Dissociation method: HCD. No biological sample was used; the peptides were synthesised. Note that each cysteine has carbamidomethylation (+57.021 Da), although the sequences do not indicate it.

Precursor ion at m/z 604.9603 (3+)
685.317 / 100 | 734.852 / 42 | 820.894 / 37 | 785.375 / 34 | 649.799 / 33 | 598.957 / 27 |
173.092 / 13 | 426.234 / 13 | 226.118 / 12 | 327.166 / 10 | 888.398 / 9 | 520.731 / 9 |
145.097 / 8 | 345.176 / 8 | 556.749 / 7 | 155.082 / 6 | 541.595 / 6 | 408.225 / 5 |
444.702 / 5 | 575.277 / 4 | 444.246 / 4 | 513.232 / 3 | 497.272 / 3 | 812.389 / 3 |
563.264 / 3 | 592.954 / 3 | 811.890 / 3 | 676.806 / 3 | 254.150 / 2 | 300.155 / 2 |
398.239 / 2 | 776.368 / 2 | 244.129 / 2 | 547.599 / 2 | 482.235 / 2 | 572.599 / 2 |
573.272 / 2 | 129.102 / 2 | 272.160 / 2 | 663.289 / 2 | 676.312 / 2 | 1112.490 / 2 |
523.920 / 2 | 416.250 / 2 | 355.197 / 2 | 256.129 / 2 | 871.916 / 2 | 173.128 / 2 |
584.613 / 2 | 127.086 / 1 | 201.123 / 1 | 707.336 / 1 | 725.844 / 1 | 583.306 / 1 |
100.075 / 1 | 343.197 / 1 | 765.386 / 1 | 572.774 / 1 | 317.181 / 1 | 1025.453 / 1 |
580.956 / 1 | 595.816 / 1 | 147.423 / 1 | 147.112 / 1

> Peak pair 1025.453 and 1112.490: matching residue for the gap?
The peaks are 87.037 apart, matching serine (S) with residue mass 87.032.

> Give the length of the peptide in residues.
Residues: 18.

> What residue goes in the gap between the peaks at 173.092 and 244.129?
The spacing of 71.037 matches alanine (A), whose residue mass is 71.037.

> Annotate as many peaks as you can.
* 663.289 = y(6)
* 888.398 = y(8) +PQ
* 444.702 = y(8)++
* 1025.453 = y(9) +H
* 513.232 = y(9)++
* 1112.490 = y(10) +S
* 556.749 = y(10)++
* 649.799 = y(12)++ +SV
* 685.317 = y(13)++ +A
* 734.852 = y(14)++ +V
* 785.375 = y(15)++ +T
* 523.920 = y(15)+++
* 820.894 = y(16)++ +A
* 547.599 = y(16)+++
* 173.092 = b(2) +AT
* 244.129 = b(3) +A
* 345.176 = b(4) +T
* 444.246 = b(5) +V
* 676.312 = y(13)-H2O++
* 676.806 = y(13)-NH3++
* 725.844 = y(14)-H2O++
* 776.368 = y(15)-H2O++
* 811.890 = y(16)-H2O++
* 155.082 = b(2)-H2O
* 226.118 = b(3)-H2O
* 327.166 = b(4)-H2O
* 426.234 = b(5)-H2O
* 497.272 = b(6)-H2O
* 145.097 = a(2)
* 317.181 = a(4)
* 416.250 = a(5)
* 598.957 = parent-H2O+++
* 173.128 = TV-CO internal
* 201.123 = TV internal
* 254.150 = ATV-H2O internal
* 272.160 = ATV internal
* 343.197 = ATVA internal
* 812.389 = y(16)-H2O++ isotope

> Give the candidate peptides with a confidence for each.
ATATVASVSHPQGPSSCR
ID confidence: very high, 99%